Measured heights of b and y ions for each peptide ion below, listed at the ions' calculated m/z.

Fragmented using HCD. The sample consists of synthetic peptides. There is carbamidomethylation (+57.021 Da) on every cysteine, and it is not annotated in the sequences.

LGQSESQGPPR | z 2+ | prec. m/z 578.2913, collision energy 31
171.113 23 b2
175.119 23 y1
272.172 10 y2
277.656 1 y5^2
299.171 22 b3
369.224 37 y3
385.693 1 y7^2
386.203 6 b4
426.246 67 y4
429.209 2 y8^2
493.239 5 y9^2
515.246 5 b5
521.749 3 y10^2
554.305 20 y5
602.278 1 b6
641.337 65 y6
730.337 2 b7
770.379 42 y7
787.358 2 b8
857.411 100 y8
985.470 9 y9
1042.491 39 y10

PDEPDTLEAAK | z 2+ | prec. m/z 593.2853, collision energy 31
147.113 5 y1
213.087 81 b2
218.150 2 y2
342.130 52 b3
422.724 27 y8^2
439.182 8 b4
544.759 1 y10^2
554.209 1 b5
747.388 26 y7
768.341 1 b7
844.441 100 y8
897.384 1 b8
973.484 17 y9
1088.511 22 y10

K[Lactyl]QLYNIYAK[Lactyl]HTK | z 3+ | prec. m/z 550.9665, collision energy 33
147.113 16 y1
248.160 14 y2
293.171 2 y4^2
328.690 5 y5^2
329.182 54 b2
360.190 2 b5^2
385.219 37 y3
410.222 16 y6^2
442.266 52 b3
523.785 4 y8^2
585.336 30 y4
605.317 23 y9^2
605.329 23 b4
656.373 95 y5
719.372 47 b5
819.436 100 y6
832.456 19 b6
932.520 13 y7
1046.563 10 y8
1209.626 4 y9

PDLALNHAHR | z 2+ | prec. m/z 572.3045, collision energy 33
175.119 5 y1
317.662 1 y5^2
326.171 62 b3
397.208 53 b4
485.249 3 b9^2
510.292 10 b5
520.274 1 y4
634.317 100 y5
747.401 50 y6
818.438 16 y7
832.431 9 b8
969.490 3 b9

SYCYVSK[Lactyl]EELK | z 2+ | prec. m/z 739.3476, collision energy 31
147.113 28 y1
251.103 31 b2
260.197 11 y2
389.239 10 y3
480.710 3 b7^2
518.282 25 y4
695.832 1 y10^2
718.398 30 y5
805.430 100 y6
904.499 67 y7
1067.562 74 y8
1227.593 1 y9
1390.656 1 y10

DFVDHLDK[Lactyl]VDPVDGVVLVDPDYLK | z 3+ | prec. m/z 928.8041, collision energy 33
147.113 11 y1
260.197 7 y2
263.103 6 b2
423.260 12 y3
521.746 9 b8^2
538.287 2 y4
571.280 2 b9^2
614.257 11 b5
628.793 9 b10^2
635.340 100 y5
677.320 7 b11^2
726.854 3 b12^2
727.341 10 b6
750.367 26 y6
812.878 9 b14^2
842.368 15 b7
849.435 35 y7
862.412 3 b15^2
962.519 36 y8
1042.484 32 b8
1061.588 45 y9
1141.552 39 b9
1217.678 9 y11
1256.579 82 b10
1332.705 16 y12
1353.632 3 b11
1431.773 3 y13
1452.701 4 b12
1528.826 2 y14
1567.728 4 b13
1624.749 9 b14
1723.817 3 b15

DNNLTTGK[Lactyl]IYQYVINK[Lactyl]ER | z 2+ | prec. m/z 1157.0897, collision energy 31
175.119 95 y1
230.077 57 b2
304.162 26 y2
344.120 100 b3
457.204 61 b4
504.278 53 y3
515.264 7 b9^2
558.252 33 b5
618.321 99 y4
659.299 14 b6
716.321 8 b7
731.405 78 y5
742.357 8 b12^2
830.473 47 y6
916.437 24 b8
993.536 79 y7
1029.521 25 b9
1042.555 2 y16^2
1121.595 67 y8
1284.658 92 y9
1397.742 75 y10
1654.880 32 y12
1755.928 19 y13
1856.975 24 y14

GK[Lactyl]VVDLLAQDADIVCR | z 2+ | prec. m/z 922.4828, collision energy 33
175.119 16 y1
258.145 100 b2
357.213 63 b3
456.282 6 b4
571.309 4 b5
684.393 11 b6
797.477 3 b7

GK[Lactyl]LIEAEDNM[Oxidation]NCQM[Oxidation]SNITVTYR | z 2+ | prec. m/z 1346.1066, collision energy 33
175.119 32 y1
258.145 95 b2
338.182 40 y2
371.229 89 b3
439.230 100 y3
538.298 39 y4
639.346 85 y5
953.505 29 y8
1228.599 21 y10